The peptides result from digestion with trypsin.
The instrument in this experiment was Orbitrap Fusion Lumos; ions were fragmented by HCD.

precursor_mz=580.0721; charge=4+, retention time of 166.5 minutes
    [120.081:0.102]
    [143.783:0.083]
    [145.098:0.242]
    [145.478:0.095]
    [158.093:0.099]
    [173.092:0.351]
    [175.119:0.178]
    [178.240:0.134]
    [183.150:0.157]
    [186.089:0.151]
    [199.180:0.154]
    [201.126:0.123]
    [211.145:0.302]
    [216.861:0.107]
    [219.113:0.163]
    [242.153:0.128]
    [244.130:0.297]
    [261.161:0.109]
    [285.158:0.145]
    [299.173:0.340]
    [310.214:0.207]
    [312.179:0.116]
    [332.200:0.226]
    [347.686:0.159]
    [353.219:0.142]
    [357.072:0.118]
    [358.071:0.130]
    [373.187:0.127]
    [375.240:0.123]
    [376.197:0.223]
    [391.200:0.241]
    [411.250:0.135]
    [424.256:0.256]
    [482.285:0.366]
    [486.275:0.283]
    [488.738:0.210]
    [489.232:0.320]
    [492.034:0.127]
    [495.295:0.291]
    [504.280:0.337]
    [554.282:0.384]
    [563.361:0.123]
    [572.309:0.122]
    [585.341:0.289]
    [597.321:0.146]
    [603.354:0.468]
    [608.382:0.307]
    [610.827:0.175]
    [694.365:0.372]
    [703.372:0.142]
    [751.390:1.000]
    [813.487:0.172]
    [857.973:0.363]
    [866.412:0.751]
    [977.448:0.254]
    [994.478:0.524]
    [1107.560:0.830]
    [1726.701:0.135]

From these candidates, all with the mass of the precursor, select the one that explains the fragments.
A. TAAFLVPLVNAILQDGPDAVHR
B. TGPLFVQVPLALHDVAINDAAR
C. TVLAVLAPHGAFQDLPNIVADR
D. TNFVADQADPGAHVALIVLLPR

A
The counts of b and y ions that match are 23 for A, 1 for B, 2 for C and 1 for D.

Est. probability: 99%
Fragment ions:
120.08 → F immonium
145.10 → a2
158.09 → y1-NH3
173.09 → b2
175.12 → y1
183.15 → internal PL-CO
186.09 → internal NA
211.15 → internal PL
219.11 → internal AF
242.15 → internal LQ
244.13 → b3
261.16 → internal FL
285.16 → internal VNA
299.17 → internal NAI
310.21 → internal LVP
312.18 → y2
332.20 → internal AFL
347.69 → y6++
373.19 → b4-H2O
376.20 → y7++
391.20 → b4
411.25 → y3
424.26 → internal PLVN
482.29 → y4
486.28 → b5-H2O
488.74 → y9-H2O++
489.23 → y9-NH3++
495.30 → internal PLVNA
504.28 → b5
554.28 → y10++
572.31 → y16+++
585.34 → b6-H2O
597.32 → y5
603.35 → b6
608.38 → internal PLVNAI
610.83 → y11++
694.37 → y6
703.37 → y13++
751.39 → y7
813.49 → b8
857.97 → y16++
866.41 → y8
977.45 → y9-NH3
994.48 → y9
1107.56 → y10